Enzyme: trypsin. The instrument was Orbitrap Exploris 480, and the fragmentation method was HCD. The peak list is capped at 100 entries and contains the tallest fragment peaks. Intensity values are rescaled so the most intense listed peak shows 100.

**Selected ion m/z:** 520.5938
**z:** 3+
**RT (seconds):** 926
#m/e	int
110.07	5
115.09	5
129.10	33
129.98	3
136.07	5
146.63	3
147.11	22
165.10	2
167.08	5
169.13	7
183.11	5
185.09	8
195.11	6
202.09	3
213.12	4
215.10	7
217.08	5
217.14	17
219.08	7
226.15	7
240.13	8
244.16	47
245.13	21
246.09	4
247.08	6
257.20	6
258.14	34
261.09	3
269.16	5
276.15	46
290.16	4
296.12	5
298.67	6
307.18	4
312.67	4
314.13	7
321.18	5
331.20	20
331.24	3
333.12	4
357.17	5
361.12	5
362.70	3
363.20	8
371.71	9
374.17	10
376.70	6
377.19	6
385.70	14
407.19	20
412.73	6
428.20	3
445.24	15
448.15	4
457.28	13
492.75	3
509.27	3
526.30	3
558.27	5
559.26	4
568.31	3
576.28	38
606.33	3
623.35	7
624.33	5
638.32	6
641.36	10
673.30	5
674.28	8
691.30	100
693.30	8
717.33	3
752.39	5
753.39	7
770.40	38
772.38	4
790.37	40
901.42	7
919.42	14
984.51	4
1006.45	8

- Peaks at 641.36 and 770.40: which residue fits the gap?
  They sit 129.04 apart, and that matches glutamate (E) (residue mass 129.04).

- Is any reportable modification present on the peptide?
  None.

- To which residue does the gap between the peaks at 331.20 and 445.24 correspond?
  The residue mass of asparagine (N) is 114.04, which matches the gap of 114.04.

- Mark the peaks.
  y1+ 147.11, y2+ 244.16, y3+ 331.20, y4+ 445.24, y5+ 576.28, y6+ 691.30, y7+ 790.37, y8+ 919.42, y9+ 1006.45, b2+ 257.20, b2++ 129.10, b4+ 457.28, b6+ 641.36, b6++ 321.18, b7+ 770.40, b7++ 385.70, b9++ 492.75, b10++ 558.27, y2-H2O+ 226.15, y6-NH3+ 674.28, b5-NH3++ 269.16, b6-H2O+ 623.35, b6-NH3+ 624.33, b6-NH3++ 312.67, b7-H2O+ 752.39, b7-H2O++ 376.70, b7-NH3++ 377.19, internal PS-H2O 167.08, internal PS 185.09, internal VD 215.10, internal SE 217.08, internal DM-CO 219.08, internal MN 246.09, internal DM 247.08, internal EPS-H2O 296.12, internal EPS 314.13, internal MNS 333.12, internal DMN 361.12, internal DMNS 448.15

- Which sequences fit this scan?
  - KKAEPSEVDMNSPK: 99%

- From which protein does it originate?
  Nucleolar RNA helicase 2 (DDX21, Q9NR30), residues 60 to 73.